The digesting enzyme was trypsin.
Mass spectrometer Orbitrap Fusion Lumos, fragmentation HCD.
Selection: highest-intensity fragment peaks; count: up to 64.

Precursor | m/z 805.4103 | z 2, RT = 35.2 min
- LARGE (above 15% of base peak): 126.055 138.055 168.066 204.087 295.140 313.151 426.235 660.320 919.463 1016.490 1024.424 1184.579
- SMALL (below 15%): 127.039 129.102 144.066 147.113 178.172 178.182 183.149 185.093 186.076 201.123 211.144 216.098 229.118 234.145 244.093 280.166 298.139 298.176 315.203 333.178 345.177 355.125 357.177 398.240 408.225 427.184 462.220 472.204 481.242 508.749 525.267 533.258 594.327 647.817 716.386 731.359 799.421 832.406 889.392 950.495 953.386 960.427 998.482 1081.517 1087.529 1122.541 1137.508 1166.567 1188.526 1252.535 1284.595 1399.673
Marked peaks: 129.102 = y1-H2O, 147.113 = y1, 183.149 = a2, 211.144 = b2, 234.145 = y2, 280.166 = b3-H2O, 295.140 = internal PSQ-H2O, 298.139 = internal PAE, 298.176 = b3, 313.151 = internal PSQ, 345.177 = y3-H2O, 357.177 = internal APST, 398.240 = a4, 408.225 = b4-H2O, 426.235 = b4, 427.184 = internal PAEE, 481.242 = internal PSQPA, 508.749 = y10 2+, 525.267 = internal PAPSTA, 594.327 = b6, 647.817 = y13-H2O 2+, 660.320 = y6, 731.359 = y7, 832.406 = y8, 950.495 = b10, 998.482 = y10-H2O, 1016.490 = y10, 1087.529 = y11, 1166.567 = y12-H2O, 1184.579 = y12, 1399.673 = y14
Sequence: IPSQPAPSTAPAEESK (confident)
Modified residues: none
Calculated monoisotopic mass: 1608.7995 Da
Intensity explained: 48%
Peptide ends: one end was not made by the enzyme